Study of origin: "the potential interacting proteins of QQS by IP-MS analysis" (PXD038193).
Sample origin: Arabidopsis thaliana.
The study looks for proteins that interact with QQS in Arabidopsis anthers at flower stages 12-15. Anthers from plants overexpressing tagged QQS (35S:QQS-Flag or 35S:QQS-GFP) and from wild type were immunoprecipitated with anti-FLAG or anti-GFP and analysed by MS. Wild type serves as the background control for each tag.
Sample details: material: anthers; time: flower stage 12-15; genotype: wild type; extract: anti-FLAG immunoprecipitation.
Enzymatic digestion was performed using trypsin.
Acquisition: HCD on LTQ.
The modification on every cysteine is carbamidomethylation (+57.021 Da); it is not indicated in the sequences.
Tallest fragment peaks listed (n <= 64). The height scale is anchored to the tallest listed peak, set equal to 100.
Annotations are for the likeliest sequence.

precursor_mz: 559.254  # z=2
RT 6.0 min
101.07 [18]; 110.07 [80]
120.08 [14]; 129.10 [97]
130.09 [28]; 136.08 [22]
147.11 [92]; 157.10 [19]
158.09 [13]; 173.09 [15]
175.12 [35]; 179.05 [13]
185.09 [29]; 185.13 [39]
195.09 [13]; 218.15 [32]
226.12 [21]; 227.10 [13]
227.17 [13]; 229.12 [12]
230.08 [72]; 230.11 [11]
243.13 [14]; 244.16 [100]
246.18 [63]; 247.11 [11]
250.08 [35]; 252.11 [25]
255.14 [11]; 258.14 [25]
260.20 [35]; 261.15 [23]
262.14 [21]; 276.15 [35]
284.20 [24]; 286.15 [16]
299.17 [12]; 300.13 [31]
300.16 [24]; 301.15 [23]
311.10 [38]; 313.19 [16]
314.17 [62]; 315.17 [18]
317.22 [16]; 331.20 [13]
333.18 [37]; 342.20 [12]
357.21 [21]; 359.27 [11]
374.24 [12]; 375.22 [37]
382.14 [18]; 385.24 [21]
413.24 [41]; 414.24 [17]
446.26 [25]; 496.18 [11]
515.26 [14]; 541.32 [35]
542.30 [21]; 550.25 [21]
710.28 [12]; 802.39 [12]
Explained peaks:
ion	m/z
y1	147.11
y2	261.15
b2	252.11
b6	710.28
y1-H2O	129.10
y1-NH3	130.09
prec-H2O^2	550.25
imm. Q	101.07
imm. H	110.07
imm. F	120.08
ID: HNTNDQFNK
Confidence: 0.75
Also possible: none of these 0.25
Neutral mass: 1116.493 Da